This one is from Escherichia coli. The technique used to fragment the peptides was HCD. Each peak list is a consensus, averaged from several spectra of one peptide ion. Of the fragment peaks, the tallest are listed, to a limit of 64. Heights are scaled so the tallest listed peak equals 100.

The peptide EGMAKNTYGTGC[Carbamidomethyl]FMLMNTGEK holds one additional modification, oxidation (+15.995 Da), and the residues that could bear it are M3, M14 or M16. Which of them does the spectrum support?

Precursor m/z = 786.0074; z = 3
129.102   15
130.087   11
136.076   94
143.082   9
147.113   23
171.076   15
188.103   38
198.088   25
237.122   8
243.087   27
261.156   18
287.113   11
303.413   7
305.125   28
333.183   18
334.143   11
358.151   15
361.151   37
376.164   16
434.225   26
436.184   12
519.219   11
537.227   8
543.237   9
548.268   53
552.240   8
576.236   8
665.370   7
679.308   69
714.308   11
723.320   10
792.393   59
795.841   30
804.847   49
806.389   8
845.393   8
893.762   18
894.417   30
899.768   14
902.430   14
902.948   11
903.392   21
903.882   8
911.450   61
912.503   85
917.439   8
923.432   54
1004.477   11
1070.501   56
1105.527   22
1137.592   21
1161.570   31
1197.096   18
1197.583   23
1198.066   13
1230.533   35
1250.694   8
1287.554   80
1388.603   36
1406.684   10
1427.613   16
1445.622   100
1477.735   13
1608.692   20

The answer is M3, corresponding to EGM[Oxidation]AKNTYGTGC[Carbamidomethyl]FMLMNTGEK. Judged by y9 at 1070.501, y11 at 1287.554 and y13 at 1445.622, the fit is to M3 and not to M14. The ions y6 at 679.308, y11 at 1287.554 and y13 at 1445.622 fit M3 and not M16.

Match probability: 99%
Explained peaks: 147.113 is y1; 434.225 is y4; 548.268 is y5; 679.308 is y6; 792.393 is y7; 923.432 is y8; 1070.501 is y9; 1230.533 is y10; 1287.554 is y11; 1388.603 is y12; 1445.622 is y13; 723.320 is y13²⁺; 1608.692 is y14; 804.847 is y14²⁺; 129.102 is y1-H2O; 130.087 is y1-NH3; 1427.613 is y13-H2O; 714.308 is y13-H2O²⁺; 795.841 is y14-H2O²⁺; 903.392 is y16-H2O²⁺; 903.882 is y16-NH3²⁺; 436.184 is internal NTYG; 552.240 is internal C[Carbamidomethyl]FML; 136.076 is immonium Y